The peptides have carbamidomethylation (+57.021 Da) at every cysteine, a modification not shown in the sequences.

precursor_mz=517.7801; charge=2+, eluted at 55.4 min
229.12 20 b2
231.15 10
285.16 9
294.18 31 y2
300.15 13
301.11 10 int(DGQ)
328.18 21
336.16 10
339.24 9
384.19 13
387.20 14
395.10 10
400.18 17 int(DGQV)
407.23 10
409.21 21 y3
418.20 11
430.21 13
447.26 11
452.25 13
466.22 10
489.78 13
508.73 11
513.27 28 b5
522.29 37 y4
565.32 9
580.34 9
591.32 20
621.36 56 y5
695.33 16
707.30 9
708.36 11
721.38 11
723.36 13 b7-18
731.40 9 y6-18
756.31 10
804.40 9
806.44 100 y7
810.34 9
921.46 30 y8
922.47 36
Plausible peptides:
1. LDGQVLDFK | 0.50
2. IDGQVLDFK | 0.50
These differ only by I and L, which have the same mass.

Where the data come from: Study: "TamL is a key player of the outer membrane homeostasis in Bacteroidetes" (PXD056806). Species sampled: Flavobacterium johnsoniae. Sample details: medium: CYE medium. The sample was digested using trypsin. The experiment used timsTOF Pro as its mass spectrometer.